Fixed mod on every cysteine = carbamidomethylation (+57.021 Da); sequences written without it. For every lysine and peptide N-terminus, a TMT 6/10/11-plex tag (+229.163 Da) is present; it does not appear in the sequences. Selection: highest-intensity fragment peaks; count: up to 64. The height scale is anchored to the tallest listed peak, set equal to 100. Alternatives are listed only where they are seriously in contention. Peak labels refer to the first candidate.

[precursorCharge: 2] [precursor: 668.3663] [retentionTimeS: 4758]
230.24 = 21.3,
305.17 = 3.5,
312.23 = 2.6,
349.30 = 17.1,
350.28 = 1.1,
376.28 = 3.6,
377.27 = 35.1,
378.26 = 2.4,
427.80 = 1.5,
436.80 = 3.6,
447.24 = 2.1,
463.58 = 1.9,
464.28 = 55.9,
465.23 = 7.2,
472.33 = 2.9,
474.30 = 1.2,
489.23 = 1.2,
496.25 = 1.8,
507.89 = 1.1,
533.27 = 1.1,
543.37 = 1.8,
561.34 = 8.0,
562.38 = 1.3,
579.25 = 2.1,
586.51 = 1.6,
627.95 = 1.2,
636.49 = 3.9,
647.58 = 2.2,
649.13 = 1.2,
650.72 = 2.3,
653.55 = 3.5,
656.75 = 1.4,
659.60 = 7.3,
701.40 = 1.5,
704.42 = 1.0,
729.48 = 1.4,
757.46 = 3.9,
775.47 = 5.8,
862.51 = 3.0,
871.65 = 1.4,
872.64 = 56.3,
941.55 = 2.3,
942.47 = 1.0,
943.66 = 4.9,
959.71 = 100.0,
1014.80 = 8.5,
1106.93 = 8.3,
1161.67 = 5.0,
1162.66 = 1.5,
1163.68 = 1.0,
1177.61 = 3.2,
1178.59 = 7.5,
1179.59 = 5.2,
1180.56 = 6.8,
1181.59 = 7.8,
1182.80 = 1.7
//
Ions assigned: 305.17 y2-NH3, 349.30 a1, 376.28 y3-NH3, 377.27 b1, 378.26 b1 iso1, 447.24 y4-NH3, 464.28 y4, 465.23 y4 iso1, 561.34 b3, 579.25 y5, 659.60 precursor-H2O(2+), 775.47 y7, 862.51 y8, 872.64 b6, 941.55 y9-H2O, 943.66 b7, 959.71 y9, 1161.67 b9, 1162.66 b9 iso1
Assignment: FPSPVDAAFR - 99%
PTMs: only the fixed ones; Calculated mass: 1334.7186 Da; Share of listed intensity explained: 73%; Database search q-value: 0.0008; Observed mass: 1334.718 Da; Order taken from the database: P4-V5, A8-F9

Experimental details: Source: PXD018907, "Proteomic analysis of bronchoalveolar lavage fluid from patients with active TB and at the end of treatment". The sample was taken from Homo sapiens. Experimental condition: material: bronchoalveolar lavage fluid supernatant; mixed groups: active TB pretreatment and end of treatment in one TMT set; extract: albumin and IgG depleted, C18 StageTip fractionated peptides; fraction: fraction 6. The protease used was trypsin. These are CID spectra acquired on Orbitrap Fusion Lumos. Fragment tolerance: 0.5 m/z.